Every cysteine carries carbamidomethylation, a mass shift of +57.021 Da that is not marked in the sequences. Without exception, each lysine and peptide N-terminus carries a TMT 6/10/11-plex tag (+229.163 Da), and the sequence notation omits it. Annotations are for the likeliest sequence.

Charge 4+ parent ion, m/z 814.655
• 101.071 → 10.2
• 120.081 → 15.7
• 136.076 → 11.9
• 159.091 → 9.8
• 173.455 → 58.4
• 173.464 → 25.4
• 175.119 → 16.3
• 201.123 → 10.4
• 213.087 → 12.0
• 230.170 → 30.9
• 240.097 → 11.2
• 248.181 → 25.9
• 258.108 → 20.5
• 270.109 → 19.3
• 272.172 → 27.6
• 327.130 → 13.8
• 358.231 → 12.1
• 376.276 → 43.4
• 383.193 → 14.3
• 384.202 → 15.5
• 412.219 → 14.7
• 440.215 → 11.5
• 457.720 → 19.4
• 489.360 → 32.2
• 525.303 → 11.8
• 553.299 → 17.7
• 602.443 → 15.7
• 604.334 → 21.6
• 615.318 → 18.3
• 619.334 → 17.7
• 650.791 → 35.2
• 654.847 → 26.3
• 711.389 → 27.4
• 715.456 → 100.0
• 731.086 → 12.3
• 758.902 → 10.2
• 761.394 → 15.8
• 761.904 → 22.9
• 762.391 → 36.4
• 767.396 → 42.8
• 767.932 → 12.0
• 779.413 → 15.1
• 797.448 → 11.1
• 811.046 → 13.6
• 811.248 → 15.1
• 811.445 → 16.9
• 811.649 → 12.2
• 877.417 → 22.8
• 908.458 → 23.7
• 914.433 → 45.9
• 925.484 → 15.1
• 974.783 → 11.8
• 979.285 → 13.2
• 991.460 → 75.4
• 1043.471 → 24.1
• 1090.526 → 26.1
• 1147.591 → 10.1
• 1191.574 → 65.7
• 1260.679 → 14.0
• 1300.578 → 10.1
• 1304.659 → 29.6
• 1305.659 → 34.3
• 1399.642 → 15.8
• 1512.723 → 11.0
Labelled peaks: 101.071 [imm. Q], 120.081 [imm. F], 136.076 [imm. Y], 175.119 [y1+], 230.170 [tag ion], 270.109 [GPD internal], 272.172 [y2+], 327.130 [GPDG internal], 383.193 [IGPD internal], 604.334 [b3+], 615.318 [y5+], 762.391 [y6+], 767.396 [b4+], 877.417 [y7+], 914.433 [b5+], 991.460 [y8+], 1043.471 [b6+], 1090.526 [y9+], 1191.574 [y10+], 1300.578 [b8+], 1304.659 [y11+], 1305.659 [y11+ M+1], 1399.642 [b9+], 1512.723 [b10+]
Match: M[+15.9949]LNYM[+15.9949]EQEVIGPDGIITVNDFTQNPR
Probability correct: 0.99
Alternatives: nothing close
Modifications: oxidation on M1 and oxidation on M5; Theoretical neutral mass: 3254.5791 Da; Explained intensity: 44%; Protein: Ropporin-1A (ROPN1, Q9HAT0); Measured neutral mass: 3254.591 Da

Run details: The sample material stems from Homo sapiens. Recorded for this sample: material: sperm from semen; clinical group: normal. Digestion was done with trypsin. MS instrument: Orbitrap Fusion | fragmentation: HCD.